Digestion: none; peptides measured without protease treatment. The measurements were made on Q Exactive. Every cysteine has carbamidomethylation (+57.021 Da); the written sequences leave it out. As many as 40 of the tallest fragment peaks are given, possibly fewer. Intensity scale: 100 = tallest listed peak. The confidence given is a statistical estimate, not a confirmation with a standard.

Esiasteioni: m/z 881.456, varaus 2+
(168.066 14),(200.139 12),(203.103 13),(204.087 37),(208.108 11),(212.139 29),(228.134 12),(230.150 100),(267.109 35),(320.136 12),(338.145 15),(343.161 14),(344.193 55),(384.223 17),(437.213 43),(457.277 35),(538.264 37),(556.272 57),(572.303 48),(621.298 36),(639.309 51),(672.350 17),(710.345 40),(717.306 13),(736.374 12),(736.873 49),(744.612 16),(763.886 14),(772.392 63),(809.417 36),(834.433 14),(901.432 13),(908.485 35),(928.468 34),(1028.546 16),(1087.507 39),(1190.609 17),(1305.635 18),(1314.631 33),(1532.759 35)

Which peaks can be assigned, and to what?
{"y5": 556.272, "y9": 928.468, "y11 +YV": 1190.609, "y12 +D": 1305.635, "y14 +NL": 1532.759, "b2 +TK": 230.150, "b3 +N": 344.193, "b4 +L": 457.277, "b5 +D": 572.303, "b7 +YV": 834.433, "b12(2+)": 672.350, "b13(2+) +E": 736.873, "b14(2+) +A": 772.392, "y5-H2O": 538.264, "b2-H2O": 212.139, "int(NL-CO)": 200.139, "int(NL)": 228.134, "int(HE)": 267.109, "int(HEA-H2O)": 320.136, "int(HEA)": 338.145, "int(NLD)": 343.161, "int(HEAV)": 437.213}

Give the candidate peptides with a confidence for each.
TKNLDYVATSIHEAVT (prob. 0.99)

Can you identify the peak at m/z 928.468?
m/z: 928.468 | Ion: y9 | Description: the last 9 residues (ATSIHEAVT), charge 1+

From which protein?
Aspartate aminotransferase, cytoplasmic (Got1, P05201, Mus musculus), residues 395 to 410.

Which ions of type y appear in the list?
y5, y9, y11, y12 and y14.